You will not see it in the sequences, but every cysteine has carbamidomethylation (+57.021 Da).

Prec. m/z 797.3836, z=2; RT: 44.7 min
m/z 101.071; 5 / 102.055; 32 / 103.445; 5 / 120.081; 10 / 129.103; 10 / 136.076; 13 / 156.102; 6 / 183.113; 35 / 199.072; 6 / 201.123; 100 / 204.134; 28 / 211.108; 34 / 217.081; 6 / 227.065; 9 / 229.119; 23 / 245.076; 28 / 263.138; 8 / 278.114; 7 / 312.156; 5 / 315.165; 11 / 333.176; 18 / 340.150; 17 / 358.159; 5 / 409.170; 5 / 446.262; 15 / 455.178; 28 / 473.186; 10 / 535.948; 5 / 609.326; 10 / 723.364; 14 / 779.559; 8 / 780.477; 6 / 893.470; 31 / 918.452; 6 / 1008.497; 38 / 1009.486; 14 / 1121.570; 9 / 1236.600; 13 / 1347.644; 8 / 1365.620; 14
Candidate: EVEDLDGLNYLEGK
Confidence: 99%
Other candidates: none
PTMs: none | Chemical formula: C69H108N16O27 | Monoisotopic mass: 1592.7570 Da | Error: -2.7 ppm | Intensity explained: 78% | Bonds covered: 10 of 13 | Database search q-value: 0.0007 | Order not fixed by the main ion series: E1-V2, G7-L8, G13-K14
Fragment matches: {"a1": 102.055, "y1-H2O": 129.103, "immonium Y": 136.076, "a2": 201.123, "y2": 204.134, "b2-H2O": 211.108, "ED-CO internal": 217.081, "ED-H2O internal": 227.065, "b2": 229.119, "ED internal": 245.076, "NY internal": 278.114, "y3-H2O": 315.165, "y3": 333.176, "b3-H2O": 340.150, "b3": 358.159, "y4": 446.262, "b4-H2O": 455.178, "b4": 473.186, "y5": 609.326, "y6": 723.364, "y8": 893.470, "y9": 1008.497, "y10": 1121.570, "y11": 1236.600, "y12-H2O": 1347.644}

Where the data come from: Proteins were subjected to digestion with trypsin. Acquisition details: instrument Q Exactive HF, fragmentation HCD.